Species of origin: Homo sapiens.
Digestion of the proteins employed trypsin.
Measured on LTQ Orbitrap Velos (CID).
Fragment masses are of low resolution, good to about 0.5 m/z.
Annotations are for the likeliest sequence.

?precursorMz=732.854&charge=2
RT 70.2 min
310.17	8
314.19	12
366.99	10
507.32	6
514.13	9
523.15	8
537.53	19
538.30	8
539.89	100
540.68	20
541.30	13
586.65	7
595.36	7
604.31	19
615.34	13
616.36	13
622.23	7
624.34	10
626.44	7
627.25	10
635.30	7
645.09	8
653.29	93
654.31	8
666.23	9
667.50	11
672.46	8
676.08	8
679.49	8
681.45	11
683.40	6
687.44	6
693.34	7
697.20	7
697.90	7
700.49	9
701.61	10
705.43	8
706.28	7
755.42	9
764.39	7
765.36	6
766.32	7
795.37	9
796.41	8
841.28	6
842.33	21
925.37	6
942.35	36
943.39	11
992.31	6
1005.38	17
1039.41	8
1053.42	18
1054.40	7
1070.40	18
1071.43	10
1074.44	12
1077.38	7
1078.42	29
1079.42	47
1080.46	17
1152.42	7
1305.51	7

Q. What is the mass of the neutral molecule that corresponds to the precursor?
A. Evaluating 2 × (m/z − 1.00728) gives 1463.693 Da.

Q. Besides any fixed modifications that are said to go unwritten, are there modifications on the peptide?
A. Yes, the peptide is modified: a heavy SILAC label on K12.

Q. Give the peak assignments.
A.
666.23: y5+
795.37: y6+ +E
942.35: y7+ +F
1070.40: y8+ +Q
604.31: y9++ +H
523.15: b5+
925.37: y7-NH3+
1053.42: y8-NH3+
667.50: y11-H2O++
653.29: b6-NH3+
654.31: b6-NH3+ 13C
943.39: y7+ 13C
1054.40: y8-NH3+ 13C
1071.43: y8+ 13C

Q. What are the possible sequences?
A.
* LSGHQFENYSFK[Label:13C(6)15N(2)] - 99%